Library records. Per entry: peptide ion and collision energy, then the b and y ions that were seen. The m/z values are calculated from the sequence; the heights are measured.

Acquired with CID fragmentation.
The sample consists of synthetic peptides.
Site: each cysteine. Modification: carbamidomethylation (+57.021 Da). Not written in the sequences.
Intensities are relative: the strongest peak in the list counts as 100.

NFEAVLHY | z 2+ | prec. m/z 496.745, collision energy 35
182.081 22 y1
262.119 39 b2
319.140 15 y2
391.161 21 b3
406.208 65 b7^2
432.224 20 y3
439.724 15 y7^2
462.198 12 b4
531.293 22 y4
561.267 8 b5
602.330 44 y5
674.351 9 b6
731.372 100 y6
811.410 42 b7
878.441 2 y7

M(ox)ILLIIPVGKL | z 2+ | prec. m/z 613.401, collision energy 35
260.197 2 y2
261.127 17 b2
317.218 9 y3
370.257 1 y7^2
374.211 42 b3
416.287 2 y4
426.799 1 y8^2
483.342 3 y9^2
487.295 28 b4
513.340 100 y5
539.884 15 y10^2
547.854 11 b10^2
600.379 45 b5
626.424 47 y6
713.463 79 b6
739.508 48 y7
810.516 3 b7
852.592 57 y8
909.584 16 b8
965.676 45 y9
966.606 29 b9
1078.760 17 y10
1094.701 2 b10

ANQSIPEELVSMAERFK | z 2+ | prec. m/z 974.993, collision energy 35
401.178 2 b4
450.282 3 y3
514.262 3 b5
579.325 2 y4
650.362 5 y5
718.366 16 y12^2
740.357 1 b7
774.908 3 y13^2
781.403 3 y6
818.424 4 y14^2
868.435 15 y7
869.400 5 b8
882.453 5 y15^2
939.475 2 y16^2
967.503 5 y8
1080.587 6 y9
1081.552 4 b10
1209.630 5 y10
1338.672 2 y11
1435.725 100 y12
1548.809 2 y13
1635.841 3 y14

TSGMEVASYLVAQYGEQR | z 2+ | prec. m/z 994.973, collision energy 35
377.149 5 b4
432.220 5 y3
489.242 9 y4
506.192 5 b5
605.260 20 b6
613.812 14 y10^2
652.305 55 y5
657.328 2 y11^2
676.297 9 b7
742.381 7 y13^2
763.329 5 b8
780.363 64 y6
806.902 9 y14^2
851.401 100 y7
872.422 2 y15^2
900.933 5 y16^2
926.392 14 b9
944.449 7 y17^2
950.469 50 y8
1039.476 9 b10
1063.553 43 y9
1138.545 39 b11
1209.582 11 b12
1226.616 30 y10
1313.648 34 y11
1337.641 30 b13
1384.686 25 y12
1483.754 7 y13
1500.704 7 b14
1557.725 9 b15
1686.768 11 b16

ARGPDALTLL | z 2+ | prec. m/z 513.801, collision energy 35
245.186 19 y2
346.234 9 y3
382.220 17 b4
391.711 12 b8^2
448.253 100 b9^2
459.318 3 y4
497.247 8 b5
530.355 2 y5
568.284 5 b6
681.368 27 b7
782.416 44 b8
799.456 3 y8
895.500 16 b9

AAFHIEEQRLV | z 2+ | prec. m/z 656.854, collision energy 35
387.271 14 y3
399.693 5 b7^2
427.209 16 b4
463.722 5 b8^2
512.283 35 y8^2
515.330 81 y4
540.293 100 b5
541.773 98 b9^2
585.817 16 y9^2
598.315 84 b10^2
621.336 23 y10^2
644.373 37 y5
669.336 14 b6
773.415 88 y6
798.378 28 b7
926.437 12 b8

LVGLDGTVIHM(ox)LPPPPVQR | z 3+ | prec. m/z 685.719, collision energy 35
213.160 4 b2
270.181 2 b3
298.679 4 y5^2
347.206 5 y6^2
383.265 3 b4
395.732 55 y7^2
498.292 4 b5
499.299 5 y4
576.808 16 b11^2
594.321 5 y10^2
596.352 9 y5
633.350 55 b12^2
650.863 6 y11^2
656.361 2 b7
693.404 17 y6
700.398 3 y12^2
730.403 3 b14^2
750.921 2 y13^2
755.430 2 b8
779.432 16 y14^2
790.457 60 y7
836.946 37 y15^2
893.488 5 y16^2
921.998 100 y17^2
971.533 2 y18^2
1152.608 2 b11
1265.692 16 b12

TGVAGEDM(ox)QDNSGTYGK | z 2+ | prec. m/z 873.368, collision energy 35
258.145 3 b3
329.182 8 b4
367.198 19 y3
386.203 2 b5
468.245 7 y4
515.246 10 b6
525.267 15 y5
612.299 25 y6
616.248 2 y11^2
630.273 12 b7
680.770 1 y12^2
709.280 14 y13^2
726.342 30 y7
744.799 100 y14^2
777.308 4 b8
794.333 19 y15^2
841.369 78 y8
905.367 5 b9
969.427 14 y9
1020.394 19 b10
1116.463 28 y10
1134.437 7 b11
1221.469 7 b12
1231.490 47 y11
1278.490 5 b13
1360.532 13 y12
1379.538 6 b14
1417.554 41 y13
1488.591 9 y14
1542.601 10 b15
1599.623 3 b16

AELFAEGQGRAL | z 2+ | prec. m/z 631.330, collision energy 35
201.087 18 b2
203.139 10 y2
314.171 30 b3
359.240 15 y3
401.214 8 y8^2
416.262 65 y4
461.239 32 b4
474.749 12 y9^2
530.265 98 b10^2
531.291 65 y10^2
532.277 22 b5
544.320 18 y5
565.783 77 b11^2
601.342 100 y6
661.319 32 b6
718.341 8 b7
730.384 60 y7
801.421 77 y8
846.399 27 b8
903.421 8 b9
948.490 40 y9
1059.522 38 b10
1061.574 12 y10
1130.559 5 b11